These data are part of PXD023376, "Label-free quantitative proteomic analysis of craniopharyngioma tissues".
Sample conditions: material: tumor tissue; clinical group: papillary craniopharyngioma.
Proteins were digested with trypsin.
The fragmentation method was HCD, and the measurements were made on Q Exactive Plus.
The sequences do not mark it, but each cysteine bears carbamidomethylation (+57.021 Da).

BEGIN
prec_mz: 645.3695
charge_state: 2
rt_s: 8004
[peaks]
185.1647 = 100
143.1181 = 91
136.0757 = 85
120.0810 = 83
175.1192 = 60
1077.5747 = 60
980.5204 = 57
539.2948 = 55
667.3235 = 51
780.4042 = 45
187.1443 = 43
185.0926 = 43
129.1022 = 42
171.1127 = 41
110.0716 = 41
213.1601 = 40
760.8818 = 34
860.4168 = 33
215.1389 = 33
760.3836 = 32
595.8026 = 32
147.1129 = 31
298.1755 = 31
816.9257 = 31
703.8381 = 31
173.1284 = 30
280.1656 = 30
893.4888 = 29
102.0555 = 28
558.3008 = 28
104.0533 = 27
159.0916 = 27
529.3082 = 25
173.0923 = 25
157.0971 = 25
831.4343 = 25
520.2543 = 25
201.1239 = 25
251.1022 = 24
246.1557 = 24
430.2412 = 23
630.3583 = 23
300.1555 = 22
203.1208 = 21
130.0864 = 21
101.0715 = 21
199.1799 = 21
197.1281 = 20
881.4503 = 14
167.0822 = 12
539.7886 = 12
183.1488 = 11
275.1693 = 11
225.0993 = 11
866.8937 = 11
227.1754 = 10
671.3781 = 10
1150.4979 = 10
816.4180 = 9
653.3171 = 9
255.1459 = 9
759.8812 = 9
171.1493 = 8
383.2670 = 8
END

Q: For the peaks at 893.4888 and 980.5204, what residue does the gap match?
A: Gap: 87.0316 | Match: serine (S) | Residue mass: 87.0320

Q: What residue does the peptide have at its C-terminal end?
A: Residue: lysine (K).

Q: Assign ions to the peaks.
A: 147.1129 -> y1, 275.1693 -> y2, 520.2543 -> y4, 667.3235 -> y5, 780.4042 -> y6, 893.4888 -> y7, 980.5204 -> y8, 1077.5747 -> y9, 539.2948 -> y9^2, 213.1601 -> b2, 129.1022 -> y1-H2O, 130.0864 -> y1-NH3, 185.1647 -> a2, 280.1656 -> internal PSL-H2O, 298.1755 -> internal PSL, 101.0715 -> imm(Q), 104.0533 -> imm(M), 120.0810 -> imm(F)

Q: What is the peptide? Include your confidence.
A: IVPSLLFNMQK (99%)